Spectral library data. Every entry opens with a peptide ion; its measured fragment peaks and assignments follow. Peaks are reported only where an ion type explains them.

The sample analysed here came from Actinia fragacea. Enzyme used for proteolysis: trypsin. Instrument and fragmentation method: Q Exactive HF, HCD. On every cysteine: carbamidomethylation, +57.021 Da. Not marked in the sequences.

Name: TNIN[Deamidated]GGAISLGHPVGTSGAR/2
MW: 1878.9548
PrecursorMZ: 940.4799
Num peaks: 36
175.118 44 y1
216.097 526 b2
301.112 48 int(N[Deamidated]GGA)
303.177 46 y3
329.179 59 b3
390.209 54 y4
491.254 54 y5
548.276 225 y6
569.799 63 y12++
612.257 57 b7-NH3
626.338 68 y13++
629.284 64 b7
690.368 57 y15++
718.880 420 y16++
744.395 999 y8
767.387 46 y17-H2O++
776.393 344 y17++
811.391 41 b9-H2O
824.425 40 y18-NH3++
832.935 184 y18++
881.452 202 y9
931.473 88 parent-H2O++
931.970 185 parent-NH3++
938.475 346 y10
1051.557 191 y11
1108.570 128 a12
1118.557 38 b12-H2O
1119.542 46 b12-NH3
1136.568 171 b12
1138.591 491 y12
1251.673 143 y13
1332.683 47 b14
1379.727 79 y15
1436.758 100 y16
1551.785 336 y17
1664.858 41 y18
P(correct): 0.99